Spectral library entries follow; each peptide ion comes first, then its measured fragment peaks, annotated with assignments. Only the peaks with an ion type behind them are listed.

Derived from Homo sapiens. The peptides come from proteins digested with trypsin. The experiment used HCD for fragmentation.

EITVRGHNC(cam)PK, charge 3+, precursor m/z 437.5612
102.0557 8 = a1
110.0719 12 = Imm-H
129.1028 36 = y1-H2O
130.0868 14 = y1-NH3
147.1133 23 = y1
215.1397 44 = a2
225.1233 6 = b2-H2O
226.1555 12 = y2-H2O
244.1664 40 = y2
326.1719 8 = b3-H2O
356.8513 16 = y9³⁺
404.1966 10 = y3
426.2035 7 = y7-NH3²⁺
431.5573 39 = p-H2O³⁺
434.7153 18 = y7²⁺
445.2375 10 = b8-H2O²⁺
484.2498 24 = y8²⁺
518.2409 13 = y4
525.2532 8 = b9-H2O²⁺
526.2612 17 = y9-NH3²⁺
534.7737 100 = y9²⁺
591.3168 6 = y10²⁺
Est. probability: 99%